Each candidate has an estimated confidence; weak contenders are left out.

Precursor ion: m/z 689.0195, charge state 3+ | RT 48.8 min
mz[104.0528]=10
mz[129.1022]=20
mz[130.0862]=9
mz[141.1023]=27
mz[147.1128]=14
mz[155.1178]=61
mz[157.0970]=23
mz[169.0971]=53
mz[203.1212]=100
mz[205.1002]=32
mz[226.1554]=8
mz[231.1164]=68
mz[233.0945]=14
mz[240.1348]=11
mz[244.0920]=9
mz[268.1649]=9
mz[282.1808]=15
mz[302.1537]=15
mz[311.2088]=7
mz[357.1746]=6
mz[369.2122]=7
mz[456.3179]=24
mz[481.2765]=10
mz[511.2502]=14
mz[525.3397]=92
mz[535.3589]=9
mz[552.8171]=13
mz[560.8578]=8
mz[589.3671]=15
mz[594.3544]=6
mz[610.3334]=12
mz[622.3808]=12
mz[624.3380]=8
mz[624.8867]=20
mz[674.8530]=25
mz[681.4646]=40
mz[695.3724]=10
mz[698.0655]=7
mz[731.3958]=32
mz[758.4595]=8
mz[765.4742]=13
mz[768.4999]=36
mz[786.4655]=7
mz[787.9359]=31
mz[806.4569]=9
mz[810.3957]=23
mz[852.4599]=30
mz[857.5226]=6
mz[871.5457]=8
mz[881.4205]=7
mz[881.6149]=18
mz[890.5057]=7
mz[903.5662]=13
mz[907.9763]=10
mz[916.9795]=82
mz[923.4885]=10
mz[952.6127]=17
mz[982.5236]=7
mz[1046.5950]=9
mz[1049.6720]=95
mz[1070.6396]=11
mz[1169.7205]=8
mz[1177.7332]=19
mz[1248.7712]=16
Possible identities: {"TMEELLEDYNRLIAQAR": "90%"}
Molecular formula: C88H145N25O30S; Calculated mass: 2064.0310 Da; Mass error: +2.7 ppm; Intensity explained: 21%; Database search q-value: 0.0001; Source protein: Dihydrolipoamide acetyltransferase component of pyruvate dehydrogenase complex (Amuc_0885, B2UQI3); Protein positions: 312-328; Order not fixed by the main ion series: T1-M2, Y9-R17
Assignments: 104.0528 M immonium; 205.1002 a2; 233.0945 b2; 552.8171 y9^2; 610.3334 y10^2; 674.8530 y11^2; 731.3958 y12^2; 787.9359 y13^2; 852.4599 y14^2; 907.9763 y15-18^2; 916.9795 y15^2
Probably co-isolated: VMAPAVNELADIVSKKVFPAIAGAPALSPKPLVK/5 at m/z 689.20, with 147.1128 y1; 231.1164 b2; 302.1537 b3; 456.3179 y4; 681.4646 y6; 768.4999 y7; 1049.6720 y10; 1177.7332 y12; 1248.7712 y13

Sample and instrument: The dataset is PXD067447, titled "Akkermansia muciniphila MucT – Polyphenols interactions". Origin (species): Akkermansia muciniphila ATCC BAA-835. Enzyme: trypsin. Peptides were fragmented with HCD and the spectra were recorded on Orbitrap Exploris 480.